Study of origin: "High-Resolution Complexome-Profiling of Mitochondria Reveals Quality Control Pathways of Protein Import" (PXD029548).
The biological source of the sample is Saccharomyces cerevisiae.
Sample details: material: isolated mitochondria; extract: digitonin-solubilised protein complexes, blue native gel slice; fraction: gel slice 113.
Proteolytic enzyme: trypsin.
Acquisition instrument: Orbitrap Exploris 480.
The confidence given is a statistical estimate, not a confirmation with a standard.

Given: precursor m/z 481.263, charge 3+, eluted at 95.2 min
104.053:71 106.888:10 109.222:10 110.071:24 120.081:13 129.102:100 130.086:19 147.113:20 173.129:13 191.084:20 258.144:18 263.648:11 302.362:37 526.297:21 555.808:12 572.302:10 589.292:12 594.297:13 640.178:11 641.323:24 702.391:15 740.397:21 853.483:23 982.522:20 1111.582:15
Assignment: MSLKEIVDHLEK
Reliability: confident
Next best: n/a
Formula: C63H108N16O20S
Calculated mass: 1440.7647 Da
Bonds covered: 7 of 11
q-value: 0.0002
Protein: 2-oxoglutarate dehydrogenase, mitochondrial (KGD1, P20967)
Precursor neutral mass: 1440.767 Da
Labelled peaks: imm(M) at 104.05 | imm(H) at 110.07 | y1-H2O+ at 129.10 | y1-NH3+ at 130.09 | y1+ at 147.11 | a2+ at 191.08 | y2-H2O+ at 258.14 | y4++ at 263.65 | y4+ at 526.30 | y9++ at 555.81 | b5+ at 589.29 | y5+ at 641.32 | b6+ at 702.39 | y6+ at 740.40 | y7+ at 853.48 | y8+ at 982.52